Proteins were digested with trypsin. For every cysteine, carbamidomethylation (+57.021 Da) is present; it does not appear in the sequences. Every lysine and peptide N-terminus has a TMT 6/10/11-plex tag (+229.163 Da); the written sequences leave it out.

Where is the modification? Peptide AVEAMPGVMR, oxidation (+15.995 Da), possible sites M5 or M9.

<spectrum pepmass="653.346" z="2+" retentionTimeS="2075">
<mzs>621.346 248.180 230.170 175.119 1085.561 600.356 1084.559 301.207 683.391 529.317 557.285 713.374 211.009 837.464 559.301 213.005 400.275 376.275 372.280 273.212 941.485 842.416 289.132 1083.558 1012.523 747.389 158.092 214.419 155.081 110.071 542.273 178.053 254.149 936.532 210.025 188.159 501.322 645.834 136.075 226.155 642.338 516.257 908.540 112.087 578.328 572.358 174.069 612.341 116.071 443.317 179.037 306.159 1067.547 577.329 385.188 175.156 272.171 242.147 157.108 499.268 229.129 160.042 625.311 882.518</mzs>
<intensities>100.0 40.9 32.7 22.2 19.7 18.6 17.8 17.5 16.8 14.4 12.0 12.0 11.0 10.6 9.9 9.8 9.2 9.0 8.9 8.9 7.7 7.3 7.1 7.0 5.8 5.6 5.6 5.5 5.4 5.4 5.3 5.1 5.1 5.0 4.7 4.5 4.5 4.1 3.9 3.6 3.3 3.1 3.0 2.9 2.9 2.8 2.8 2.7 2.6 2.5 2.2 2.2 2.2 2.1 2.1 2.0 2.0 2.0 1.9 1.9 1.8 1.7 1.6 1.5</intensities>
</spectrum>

Placement on M5 fits y2 at 306.159, y5 at 559.301 and b5 at 747.389; placement on M9 does not. The position is M5, as in AVEAM(+15.99)PGVMR.

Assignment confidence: 99%
Peak identities: immonium R-NH3 (112.087), y1-H2O (157.108), y1-NH3 (158.092), y1 (175.119), intact tag (230.170), int PGV (254.149), a1 (273.212), y2-NH3 (289.132), b1 (301.207), y2 (306.159), a2 (372.280), int PGVM (385.188), b2 (400.275), a3 (501.322), b3 (529.317), y5-NH3 (542.273), y5 (559.301), a4 (572.358), b4 (600.356), precursor-CH4SO++ (621.346), y6-CH4SO (642.338), b5-CH4SO (683.391), y7-CH4SO (713.374), b5 (747.389), b7-CH4SO (837.464), y8-CH4SO (842.416), b8-CH4SO (936.532), y9-CH4SO (941.485)